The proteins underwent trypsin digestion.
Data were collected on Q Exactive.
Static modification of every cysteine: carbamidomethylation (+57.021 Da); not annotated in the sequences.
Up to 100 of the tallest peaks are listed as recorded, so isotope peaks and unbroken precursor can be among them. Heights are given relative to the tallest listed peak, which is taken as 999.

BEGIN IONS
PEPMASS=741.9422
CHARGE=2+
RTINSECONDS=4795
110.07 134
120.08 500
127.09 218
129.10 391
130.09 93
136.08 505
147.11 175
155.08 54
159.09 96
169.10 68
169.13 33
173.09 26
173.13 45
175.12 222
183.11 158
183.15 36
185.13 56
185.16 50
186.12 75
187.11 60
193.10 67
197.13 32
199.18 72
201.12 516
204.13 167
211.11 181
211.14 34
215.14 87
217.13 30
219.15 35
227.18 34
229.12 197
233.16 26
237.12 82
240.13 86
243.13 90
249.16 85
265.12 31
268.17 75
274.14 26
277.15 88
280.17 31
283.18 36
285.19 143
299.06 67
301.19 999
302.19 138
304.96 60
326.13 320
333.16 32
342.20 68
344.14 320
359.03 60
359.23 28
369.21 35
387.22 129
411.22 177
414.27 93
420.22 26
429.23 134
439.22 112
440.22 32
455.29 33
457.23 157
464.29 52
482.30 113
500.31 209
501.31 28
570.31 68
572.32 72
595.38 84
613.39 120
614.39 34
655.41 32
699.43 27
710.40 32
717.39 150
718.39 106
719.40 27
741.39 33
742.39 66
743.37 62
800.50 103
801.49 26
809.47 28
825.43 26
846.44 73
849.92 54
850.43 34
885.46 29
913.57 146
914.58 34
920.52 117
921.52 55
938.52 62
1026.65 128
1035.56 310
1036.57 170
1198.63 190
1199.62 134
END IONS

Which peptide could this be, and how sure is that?
* EVDIIITTALIPGK 0.99

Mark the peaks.
129.10 = y1-H2O, 130.09 = y1-NH3, 147.11 = y1, 186.12 = y2-H2O, 187.11 = y2-NH3, 201.12 = a2, 204.13 = y2, 211.11 = b2-H2O, 229.12 = b2, 268.17 = int(IPG), 274.14 = int(TTA), 283.18 = y3-H2O, 301.19 = y3, 302.19 = y3 13C, 326.13 = b3-H2O, 342.20 = int(DII), 344.14 = b3, 387.22 = int(ITTA), 414.27 = y4, 429.23 = a4, 439.22 = b4-H2O, 440.22 = b4-H2O 13C, 455.29 = int(DIII), 457.23 = b4, 570.31 = b5, 699.43 = y7, 800.50 = y8, 913.57 = y9, 914.58 = y9 13C, 938.52 = b9-H2O, 1026.65 = y10

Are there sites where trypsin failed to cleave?
No site was missed.

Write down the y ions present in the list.
y1, y2, y3, y4, y7, y8, y9 and y10.

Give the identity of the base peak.
The peak at m/z 301.19 is assigned to y3, which represents the last 3 residues (PGK), charge 1+.